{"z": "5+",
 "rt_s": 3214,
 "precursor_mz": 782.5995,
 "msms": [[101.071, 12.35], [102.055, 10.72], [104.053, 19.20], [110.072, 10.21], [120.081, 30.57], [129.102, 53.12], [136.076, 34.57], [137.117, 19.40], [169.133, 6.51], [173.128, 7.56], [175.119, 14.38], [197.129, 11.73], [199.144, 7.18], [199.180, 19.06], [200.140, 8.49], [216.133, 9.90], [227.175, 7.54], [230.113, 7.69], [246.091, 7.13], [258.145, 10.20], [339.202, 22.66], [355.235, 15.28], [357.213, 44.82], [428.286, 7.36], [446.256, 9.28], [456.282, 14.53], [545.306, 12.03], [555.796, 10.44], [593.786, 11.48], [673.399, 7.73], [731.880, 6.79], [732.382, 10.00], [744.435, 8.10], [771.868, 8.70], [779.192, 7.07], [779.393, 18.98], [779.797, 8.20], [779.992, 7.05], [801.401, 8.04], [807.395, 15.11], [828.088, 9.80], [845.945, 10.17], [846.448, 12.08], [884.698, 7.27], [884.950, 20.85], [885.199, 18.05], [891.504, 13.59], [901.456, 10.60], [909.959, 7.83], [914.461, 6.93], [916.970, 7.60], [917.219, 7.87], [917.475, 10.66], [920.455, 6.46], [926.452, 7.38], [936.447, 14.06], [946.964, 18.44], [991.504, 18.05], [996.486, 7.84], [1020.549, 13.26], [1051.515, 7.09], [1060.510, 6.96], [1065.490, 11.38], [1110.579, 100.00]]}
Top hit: MNKGERLNQDQLDAVSKYQEVTNNLEFAKELQR 90%
Modified residues: none | Precursor mass error: +3.2 ppm | Intensity explained: 38% | Bonds covered: 14 of 32 | Source protein: Caprin-1 (CAPRIN1, Q14444) | Position in protein: 82-114 | Organism: Homo sapiens | Precursor neutral mass: 3907.961 Da | Residues the ladder does not order: M1-N2, K3-D10, Q11-L12, V15-K17, Y18-Q19, E20-V21, T22-L25, E30-Q32
Annotation:
- immonium Y, 136.076
- immonium F, 120.081
- immonium M, 104.053
- prec-NH3^5 13C, 779.393
- y16^2, 991.504
- b14^2, 807.395
- y1, 175.119
- y7, 891.504
- y8, 1020.549
- immonium Q, 101.071
- y14^2 13C, 846.448
- y4, 545.306
- b10^2, 593.786
- immonium E, 102.055
- y15-NH3^2, 901.456
- internal AVS, 258.145
- y14^2, 845.945
- y12^2 13C, 732.382
- y21^3, 828.088
- y7^2, 446.256
- b13^2, 771.868
- y6, 744.435
- y5, 673.399
- b8-NH3, 926.452
- b2, 246.091
- prec-NH3^5, 779.192
- y12^2, 731.880

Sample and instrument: The sample was obtained from Homo sapiens. Enzyme used for proteolysis: trypsin. The peptide ions were fragmented by HCD.